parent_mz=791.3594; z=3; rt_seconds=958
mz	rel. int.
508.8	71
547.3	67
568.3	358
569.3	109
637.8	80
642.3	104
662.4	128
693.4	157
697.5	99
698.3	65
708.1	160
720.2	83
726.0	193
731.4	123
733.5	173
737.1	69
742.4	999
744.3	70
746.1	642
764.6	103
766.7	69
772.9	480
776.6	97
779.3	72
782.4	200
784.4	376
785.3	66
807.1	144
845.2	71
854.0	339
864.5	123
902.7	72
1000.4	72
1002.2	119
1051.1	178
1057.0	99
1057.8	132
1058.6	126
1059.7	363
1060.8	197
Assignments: 568.3 (y5) | 697.5 (y6) | 784.4 (y7) | 1000.4 (y9) | 708.1 (y12²⁺) | 547.3 (b2) | 662.4 (b3) | 1051.1 (b15²⁺) | 807.1 (y14-H3PO4²⁺) | 864.5 (y15-H3PO4²⁺) | 731.4 (b4-H3PO4) | 508.8 (b6-H3PO4²⁺) | 637.8 (b8-H3PO4²⁺) | 746.1 (b10-H3PO4²⁺) | 854.0 (b12-H3PO4²⁺) | 1002.2 (b15-H3PO4²⁺) | 569.3 (y5 isotope) | 785.3 (y7 isotope)
Suggested sequence: (tmtpro)-LEDS(ph)EREETDSEPQAPR [probable]
Mods: a TMTpro tag on the N-terminus and phosphorylation on S4
Error: +2.6 ppm
Intensity explained: 45%
Bond coverage: 8 of 16
Protein: Battenin (Cln3, Q61124)
Position in protein: 11-27
Taxon: Mus musculus
Precursor neutral mass: 2371.056 Da
Order taken from the database: L1-E2, S4-E5, R6-E8, T9-D10, P13-A15, P16-R17

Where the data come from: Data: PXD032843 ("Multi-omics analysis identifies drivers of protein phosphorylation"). In terms of species, the sample is from Mus musculus. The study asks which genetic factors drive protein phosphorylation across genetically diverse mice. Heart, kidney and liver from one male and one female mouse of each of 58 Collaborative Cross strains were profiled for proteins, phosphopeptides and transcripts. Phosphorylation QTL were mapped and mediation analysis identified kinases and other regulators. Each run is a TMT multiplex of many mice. Sample details: strain: Collaborative Cross strains (mixed in multiplex); material: kidney; treatment: fasted 6 hours; extract: Fe-NTA phosphopeptide enrichment; multiplexed samples: male and female mice of 58 Collaborative Cross strains plus pooled reference. The peptides result from digestion with trypsin. Fragmentation by CID. Low-resolution MS/MS; allow 0.5 m/z on fragment masses.